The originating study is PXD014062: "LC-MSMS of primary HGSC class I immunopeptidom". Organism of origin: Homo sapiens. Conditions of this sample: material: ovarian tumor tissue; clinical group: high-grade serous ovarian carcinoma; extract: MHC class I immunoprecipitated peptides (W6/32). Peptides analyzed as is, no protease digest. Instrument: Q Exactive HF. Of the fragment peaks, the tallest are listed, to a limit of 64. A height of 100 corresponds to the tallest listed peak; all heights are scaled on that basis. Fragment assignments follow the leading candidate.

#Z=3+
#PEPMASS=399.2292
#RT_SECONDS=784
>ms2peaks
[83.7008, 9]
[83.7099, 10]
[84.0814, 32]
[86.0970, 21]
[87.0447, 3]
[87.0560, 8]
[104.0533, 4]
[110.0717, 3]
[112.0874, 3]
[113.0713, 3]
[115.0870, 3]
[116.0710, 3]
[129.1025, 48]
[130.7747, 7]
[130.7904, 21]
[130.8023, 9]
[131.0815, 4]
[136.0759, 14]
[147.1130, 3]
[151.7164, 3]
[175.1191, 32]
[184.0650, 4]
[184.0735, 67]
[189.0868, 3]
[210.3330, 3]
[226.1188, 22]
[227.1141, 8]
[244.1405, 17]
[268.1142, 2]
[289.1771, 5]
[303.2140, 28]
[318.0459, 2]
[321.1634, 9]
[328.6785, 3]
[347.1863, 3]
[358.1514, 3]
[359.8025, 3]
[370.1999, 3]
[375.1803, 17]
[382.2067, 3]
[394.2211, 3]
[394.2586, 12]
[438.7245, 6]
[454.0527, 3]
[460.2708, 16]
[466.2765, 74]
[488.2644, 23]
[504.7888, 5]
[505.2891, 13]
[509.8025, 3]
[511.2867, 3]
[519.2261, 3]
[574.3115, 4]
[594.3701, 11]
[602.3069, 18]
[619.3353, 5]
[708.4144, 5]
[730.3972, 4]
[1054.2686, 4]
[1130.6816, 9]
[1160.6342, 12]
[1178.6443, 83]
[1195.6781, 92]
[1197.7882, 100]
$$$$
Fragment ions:
m/z 175.1191: y1+ +R
m/z 303.2140: y2+ +K
m/z 466.2765: y3+ +Y
m/z 594.3701: y4+ +K
m/z 708.4144: y5+ +N
m/z 244.1405: b2+ +SR
m/z 375.1803: b3+ +M
m/z 488.2644: b4+ +I
m/z 602.3069: b5+ +N
m/z 730.3972: b6+ +K
m/z 511.2867: b8++ +YK
m/z 289.1771: y4-NH3++
m/z 227.1141: b2-NH3+
m/z 358.1514: b3-NH3+
m/z 438.7245: b7-NH3++
m/z 347.1863: a3+
m/z 460.2708: a4+
m/z 574.3115: a5+
m/z 1195.6781: parent+
m/z 84.0814: imm K-NH3
m/z 86.0970: imm L/I
m/z 87.0560: imm N
m/z 104.0533: imm M
m/z 112.0874: imm R-NH3
m/z 136.0759: imm Y
Sequence: SRMINKYKR (almost certain, 99%)
Chemical formula: C51H90N18O13S
Share of listed intensity explained: 47%
Backbone bonds with an ion: 7 of 8
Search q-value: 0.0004
Source protein: Putative lipid scramblase CLPTM1 (CLPTM1, O96005)
Observed mass: 1194.666 Da